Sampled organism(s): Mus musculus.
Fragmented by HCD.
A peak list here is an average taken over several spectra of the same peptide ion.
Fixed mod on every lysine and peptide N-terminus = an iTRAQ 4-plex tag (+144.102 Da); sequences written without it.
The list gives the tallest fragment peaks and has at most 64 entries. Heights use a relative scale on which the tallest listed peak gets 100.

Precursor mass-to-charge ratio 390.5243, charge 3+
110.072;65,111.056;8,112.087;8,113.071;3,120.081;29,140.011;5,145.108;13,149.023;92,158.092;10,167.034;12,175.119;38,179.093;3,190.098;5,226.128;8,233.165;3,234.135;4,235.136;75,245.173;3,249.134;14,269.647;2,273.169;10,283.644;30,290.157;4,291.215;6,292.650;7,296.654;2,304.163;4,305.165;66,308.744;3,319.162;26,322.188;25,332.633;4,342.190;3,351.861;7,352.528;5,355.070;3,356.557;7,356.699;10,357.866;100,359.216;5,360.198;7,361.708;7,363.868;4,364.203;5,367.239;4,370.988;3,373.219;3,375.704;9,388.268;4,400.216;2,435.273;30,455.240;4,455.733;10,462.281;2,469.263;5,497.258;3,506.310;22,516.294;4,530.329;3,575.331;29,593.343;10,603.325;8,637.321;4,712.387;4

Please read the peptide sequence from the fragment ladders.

The precursor's neutral mass is 1168.551 Da, given m/z 390.5243 and charge 3+.

Here is the y series, read from the C-terminus and starting from water plus a proton (19.018):
y1 175.119: +156.101 = R
y2 322.188: +147.069 = F
y3 435.273: +113.085 = L/I
y4 506.310: +71.037 = A
Beyond the last y ion, up to the whole peptide (MH+): 663.25 = a stretch that the mass alone does not identify

b series, read from the N-terminus, starting from a proton (1.007):
b1 273.169: +272.162 = Q with the terminal +144.10
b2 360.198: +87.029 = S
b3 497.258: +137.060 = H

From b 497.258, y 506.310 and the neutral mass: 167.00 = S(+79.97)

QSHS[Phospho]ALFR matches; calculated mass 1168.551 Da. Telling L from I takes more than these masses.

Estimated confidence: 0.99
Fragment annotation: 110.072 Imm-H | 112.087 Imm-R-NH3 | 120.081 Imm-F | 145.108 cleaved tag | 158.092 y1-NH3 | 175.119 y1 | 245.173 a1 | 249.134 b3++ | 273.169 b1 | 283.644 b4-H3PO4++ | 305.165 y2-NH3 | 319.162 b5-H3PO4++ | 322.188 y2 | 332.633 b4++ | 342.190 b2-H2O | 356.699 y6-H3PO4++ | 357.866 precursor-H3PO4+++ | 360.198 b2 | 375.704 b6-H3PO4++ | 400.216 y7-H3PO4++ | 435.273 y3 | 469.263 a3 | 497.258 b3 | 506.310 y4 | 575.331 y5-H3PO4 | 637.321 b5-H3PO4 | 712.387 y6-H3PO4